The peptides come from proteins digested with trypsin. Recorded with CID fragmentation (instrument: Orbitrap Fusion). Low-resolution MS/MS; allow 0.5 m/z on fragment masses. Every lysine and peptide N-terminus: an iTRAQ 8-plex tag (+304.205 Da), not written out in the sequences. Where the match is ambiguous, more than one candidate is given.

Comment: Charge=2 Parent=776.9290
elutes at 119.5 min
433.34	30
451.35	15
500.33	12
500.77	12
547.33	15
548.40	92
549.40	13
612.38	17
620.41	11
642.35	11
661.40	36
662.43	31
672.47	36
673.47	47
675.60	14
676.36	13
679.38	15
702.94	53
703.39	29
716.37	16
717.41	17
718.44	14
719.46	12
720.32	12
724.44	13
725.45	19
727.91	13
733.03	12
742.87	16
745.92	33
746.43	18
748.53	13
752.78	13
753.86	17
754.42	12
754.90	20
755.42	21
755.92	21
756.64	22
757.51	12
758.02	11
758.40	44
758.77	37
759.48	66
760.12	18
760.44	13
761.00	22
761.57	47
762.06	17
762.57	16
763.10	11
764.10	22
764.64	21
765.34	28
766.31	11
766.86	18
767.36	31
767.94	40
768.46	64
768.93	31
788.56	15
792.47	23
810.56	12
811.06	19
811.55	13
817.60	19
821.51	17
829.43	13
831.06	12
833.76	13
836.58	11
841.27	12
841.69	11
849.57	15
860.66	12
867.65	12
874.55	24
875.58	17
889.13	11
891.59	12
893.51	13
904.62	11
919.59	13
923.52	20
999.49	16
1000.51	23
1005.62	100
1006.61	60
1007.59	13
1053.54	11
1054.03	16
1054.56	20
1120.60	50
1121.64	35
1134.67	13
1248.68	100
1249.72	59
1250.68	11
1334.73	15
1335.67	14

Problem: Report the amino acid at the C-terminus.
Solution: R (arginine).

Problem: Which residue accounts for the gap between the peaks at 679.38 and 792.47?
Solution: The spacing of 113.09 matches leucine or isoleucine (L/I), whose residue mass is 113.08.

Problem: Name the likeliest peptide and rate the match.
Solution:
* QDMLTLQMLR | 0.99

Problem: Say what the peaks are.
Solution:
433.34 → b1
547.33 → y4
548.40 → b2
549.40 → b2+i
661.40 → b3-H2O
679.38 → b3
761.57 → y6
767.94 → precursor-H2O^2
792.47 → b4
874.55 → y7
875.58 → y7+i
893.51 → b5
1005.62 → y8
1120.60 → y9
1121.64 → y9+i
1134.67 → b7
1248.68 → b8-NH3
1249.72 → b8-NH3+i

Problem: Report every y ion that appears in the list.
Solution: y4, y6, y7, y8 and y9.

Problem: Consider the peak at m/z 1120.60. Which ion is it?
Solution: m/z 1120.60, ion y9, the last 9 residues (DMLTLQMLR), charge 1+.